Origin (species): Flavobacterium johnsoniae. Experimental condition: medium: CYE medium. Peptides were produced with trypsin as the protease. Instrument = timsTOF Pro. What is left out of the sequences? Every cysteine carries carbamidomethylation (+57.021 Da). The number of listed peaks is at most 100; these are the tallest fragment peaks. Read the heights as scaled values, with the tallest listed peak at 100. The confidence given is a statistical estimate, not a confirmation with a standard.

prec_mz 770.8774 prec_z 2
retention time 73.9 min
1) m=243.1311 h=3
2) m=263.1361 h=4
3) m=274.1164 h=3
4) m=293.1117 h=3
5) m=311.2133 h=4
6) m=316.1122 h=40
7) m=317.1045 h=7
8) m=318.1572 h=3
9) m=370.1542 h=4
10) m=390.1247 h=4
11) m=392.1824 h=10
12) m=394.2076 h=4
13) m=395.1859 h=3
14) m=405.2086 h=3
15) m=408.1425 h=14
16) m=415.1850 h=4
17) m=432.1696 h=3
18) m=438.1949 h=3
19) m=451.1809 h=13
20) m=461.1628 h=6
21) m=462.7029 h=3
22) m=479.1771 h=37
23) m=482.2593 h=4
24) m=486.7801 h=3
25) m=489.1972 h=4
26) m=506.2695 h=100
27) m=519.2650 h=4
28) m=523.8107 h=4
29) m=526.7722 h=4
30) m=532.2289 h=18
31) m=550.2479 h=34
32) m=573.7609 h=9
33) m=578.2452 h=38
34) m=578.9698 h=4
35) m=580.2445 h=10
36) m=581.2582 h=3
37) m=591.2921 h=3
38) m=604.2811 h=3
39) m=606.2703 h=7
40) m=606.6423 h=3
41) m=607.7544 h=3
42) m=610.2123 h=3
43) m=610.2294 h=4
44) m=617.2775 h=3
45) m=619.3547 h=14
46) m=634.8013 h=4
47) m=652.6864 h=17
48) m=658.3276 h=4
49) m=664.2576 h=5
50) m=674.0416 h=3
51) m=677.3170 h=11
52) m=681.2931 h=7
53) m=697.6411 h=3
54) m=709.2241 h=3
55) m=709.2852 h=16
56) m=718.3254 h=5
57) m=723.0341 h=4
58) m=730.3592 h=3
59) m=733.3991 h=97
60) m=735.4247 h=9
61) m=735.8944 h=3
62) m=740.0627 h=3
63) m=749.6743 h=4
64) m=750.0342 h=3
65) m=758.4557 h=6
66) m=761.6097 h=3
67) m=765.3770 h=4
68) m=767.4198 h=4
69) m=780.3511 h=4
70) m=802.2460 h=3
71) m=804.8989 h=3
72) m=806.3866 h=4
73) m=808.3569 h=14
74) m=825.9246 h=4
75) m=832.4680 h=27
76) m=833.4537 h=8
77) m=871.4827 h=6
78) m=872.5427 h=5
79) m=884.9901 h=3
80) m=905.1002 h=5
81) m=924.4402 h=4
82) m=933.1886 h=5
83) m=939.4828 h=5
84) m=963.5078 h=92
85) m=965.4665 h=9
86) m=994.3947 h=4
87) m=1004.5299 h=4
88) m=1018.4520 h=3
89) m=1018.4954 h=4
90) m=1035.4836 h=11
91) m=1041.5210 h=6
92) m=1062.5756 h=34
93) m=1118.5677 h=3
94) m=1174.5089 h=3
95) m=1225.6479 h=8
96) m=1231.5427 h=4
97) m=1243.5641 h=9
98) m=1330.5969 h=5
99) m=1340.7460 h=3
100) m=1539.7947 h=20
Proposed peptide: ADEYVMVNIPSFR, probability 99%
PTMs: none | Bond coverage: 7 of 12 | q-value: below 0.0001 | Source protein: Murein L,D-transpeptidase YcbB/YkuD (SAMN05444388_101617, A0A1M5GY55) | Taxon: Flavobacterium johnsoniae | Stretches of unproven order: A1-E3, P10-R13
Assignments: 293.1117 (internal-EY), 316.1122 (b3), 392.1824 (internal-EYV), 408.1425 (internal-DEY), 451.1809 (a4), 461.1628 (b4-H2O), 479.1771 (b4), 482.2593 (y8(2+)), 506.2695 (y4), 550.2479 (a5), 578.2452 (b5), 619.3547 (y5), 681.2931 (a6), 709.2852 (b6), 733.3991 (y6), 808.3569 (b7), 832.4680 (y7), 963.5078 (y8), 1018.4520 (b9-NH3), 1035.4836 (b9), 1062.5756 (y9), 1225.6479 (y10)